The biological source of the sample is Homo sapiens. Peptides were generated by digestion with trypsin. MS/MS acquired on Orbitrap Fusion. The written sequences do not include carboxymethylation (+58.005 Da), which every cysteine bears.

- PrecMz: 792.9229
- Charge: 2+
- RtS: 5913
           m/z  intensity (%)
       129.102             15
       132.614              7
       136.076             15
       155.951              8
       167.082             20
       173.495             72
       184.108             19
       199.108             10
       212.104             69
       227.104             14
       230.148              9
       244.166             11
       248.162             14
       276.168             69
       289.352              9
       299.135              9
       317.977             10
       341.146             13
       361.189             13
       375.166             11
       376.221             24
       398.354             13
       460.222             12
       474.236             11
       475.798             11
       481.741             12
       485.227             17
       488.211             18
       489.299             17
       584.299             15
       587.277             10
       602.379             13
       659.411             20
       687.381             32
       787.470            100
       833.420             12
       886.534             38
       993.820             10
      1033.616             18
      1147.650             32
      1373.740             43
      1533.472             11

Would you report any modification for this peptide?
No reportable modification.

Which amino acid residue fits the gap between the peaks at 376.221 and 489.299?
The residue mass of leucine or isoleucine (L/I) is 113.084, which matches the gap of 113.078.

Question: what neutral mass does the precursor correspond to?
Taking the proton mass 1.00728 off the m/z and then multiplying by 2 gives 1583.831 Da.

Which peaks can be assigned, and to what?
- 248.16: y2 +TK
- 376.22: y3 +Q
- 489.30: y4 +I
- 602.38: y5 +I
- 659.41: y6 +G
- 787.47: y8 +GA
- 886.53: y9 +V
- 1033.62: y10 +F
- 1147.65: y11 +N
- 1373.74: y13 +PE
- 687.38: y13^2+
- 212.10: b2 +PN
- 129.10: y1-18
- 230.15: y2-18
- 184.11: a2
- 199.11: PE-28 internal
- 227.10: PE internal
- 341.15: NPE internal
- 361.19: NFV internal

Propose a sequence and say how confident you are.
PNPENFVGAGIIQTK
Estimated confidence: 0.99
Other possibilities: none